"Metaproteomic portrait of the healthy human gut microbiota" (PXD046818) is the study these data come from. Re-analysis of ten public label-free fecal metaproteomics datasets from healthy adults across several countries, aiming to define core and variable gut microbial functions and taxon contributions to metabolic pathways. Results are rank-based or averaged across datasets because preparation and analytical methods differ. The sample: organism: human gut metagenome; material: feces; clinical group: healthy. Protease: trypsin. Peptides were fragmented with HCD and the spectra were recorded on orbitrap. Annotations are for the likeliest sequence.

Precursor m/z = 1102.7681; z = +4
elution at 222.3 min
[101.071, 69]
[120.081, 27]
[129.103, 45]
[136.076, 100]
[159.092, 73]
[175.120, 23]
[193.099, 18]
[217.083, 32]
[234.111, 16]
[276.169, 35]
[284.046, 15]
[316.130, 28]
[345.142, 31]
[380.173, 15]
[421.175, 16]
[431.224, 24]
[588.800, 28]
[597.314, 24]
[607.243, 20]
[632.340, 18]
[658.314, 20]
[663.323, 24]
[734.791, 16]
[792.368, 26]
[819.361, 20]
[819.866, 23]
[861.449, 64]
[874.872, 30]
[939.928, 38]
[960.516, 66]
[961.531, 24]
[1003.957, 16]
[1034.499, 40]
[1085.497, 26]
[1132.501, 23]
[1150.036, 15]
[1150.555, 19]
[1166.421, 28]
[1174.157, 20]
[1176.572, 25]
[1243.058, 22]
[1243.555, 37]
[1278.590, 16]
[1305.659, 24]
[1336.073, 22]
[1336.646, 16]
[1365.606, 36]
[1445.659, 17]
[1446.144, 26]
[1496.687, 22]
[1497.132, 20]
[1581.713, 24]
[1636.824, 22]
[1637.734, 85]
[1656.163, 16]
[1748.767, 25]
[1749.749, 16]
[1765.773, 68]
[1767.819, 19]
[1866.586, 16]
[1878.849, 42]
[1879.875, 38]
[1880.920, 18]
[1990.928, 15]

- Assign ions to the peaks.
  136.076 -> imm. Y | 1637.734 -> y14 | 159.092 -> imm. W | 101.071 -> imm. Q | 1765.773 -> y15 | 960.516 -> b9 | 861.449 -> b8 | 1878.849 -> y16 | 1034.499 -> y8 | 1879.875 -> y32-H2O²⁺ | 939.928 -> y16²⁺ | 1243.555 -> y20²⁺+i | 1365.606 -> y11 | 276.169 -> y2 | 217.083 -> internal TD | 345.142 -> internal TDQ | 874.872 -> y15-NH3²⁺ | 316.130 -> internal WE | 588.800 -> b11²⁺ | 120.081 -> imm. F | 1085.497 -> y18²⁺ | 792.368 -> y6 | 1176.572 -> b11 | 1748.767 -> y15-NH3 | 663.323 -> y5 | 431.224 -> b8²⁺ | 175.120 -> y1 | 819.866 -> y14²⁺+i | 1132.501 -> y9-NH3 | 1243.058 -> y20²⁺ | 819.361 -> y14²⁺ | 632.340 -> b6 | 1445.659 -> y24²⁺ | 1278.590 -> y10 | 421.175 -> internal EYQ | 1003.957 -> y17²⁺ | 1150.036 -> y19²⁺

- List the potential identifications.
  LGFKGETQVTDQLTGYGQWEYQIQGNTSEDNKENSWTR
Certainty: 99%
Alternative assignments: -